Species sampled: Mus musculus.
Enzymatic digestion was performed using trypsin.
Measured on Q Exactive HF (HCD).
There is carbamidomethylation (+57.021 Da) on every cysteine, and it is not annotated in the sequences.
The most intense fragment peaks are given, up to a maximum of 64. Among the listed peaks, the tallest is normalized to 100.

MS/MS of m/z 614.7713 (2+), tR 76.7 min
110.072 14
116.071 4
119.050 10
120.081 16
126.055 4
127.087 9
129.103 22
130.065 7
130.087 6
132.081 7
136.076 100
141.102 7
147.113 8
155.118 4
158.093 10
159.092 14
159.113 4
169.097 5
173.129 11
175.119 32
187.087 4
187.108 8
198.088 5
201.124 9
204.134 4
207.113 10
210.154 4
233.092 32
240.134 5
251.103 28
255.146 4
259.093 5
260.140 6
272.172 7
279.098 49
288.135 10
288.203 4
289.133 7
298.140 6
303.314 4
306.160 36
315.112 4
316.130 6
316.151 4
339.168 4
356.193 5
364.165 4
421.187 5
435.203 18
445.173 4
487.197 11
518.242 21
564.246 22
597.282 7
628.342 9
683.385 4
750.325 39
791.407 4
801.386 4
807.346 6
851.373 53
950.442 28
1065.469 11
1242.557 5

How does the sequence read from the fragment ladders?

With m/z 614.7713 and charge 2+, the precursor has a neutral mass of 1227.528 Da.

Take water plus a proton (19.018) as the start and read the y series from the C-terminus:
y1 175.119: +156.101 = R
y2 306.160: +131.041 = M
y3 435.203: +129.043 = E
y4 564.246: +129.043 = E
y5 750.325: +186.079 = W
y6 851.373: +101.048 = T
y7 950.442: +99.069 = V
y8 1065.469: +115.027 = D
From the final y ion to the whole peptide (MH+): 163.07 = Y

The matching peptide is YDVTWEEMR; 1227.523 Da is its calculated mass.

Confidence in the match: 99%
Fragment assignments:
136.076 imm. Y
158.093 y1-NH3
159.092 imm. W
173.129 internal-VT-CO
175.119 y1
201.124 internal-VT
251.103 a2
259.093 internal-EE
260.140 internal-TW-CO
279.098 b2
288.135 internal-TW
289.133 y2-NH3
298.140 internal-DVT-H2O
306.160 y2
316.130 internal-WE
316.151 internal-DVT
435.203 y3
445.173 internal-WEE
564.246 y4
750.325 y5
851.373 y6
950.442 y7
1065.469 y8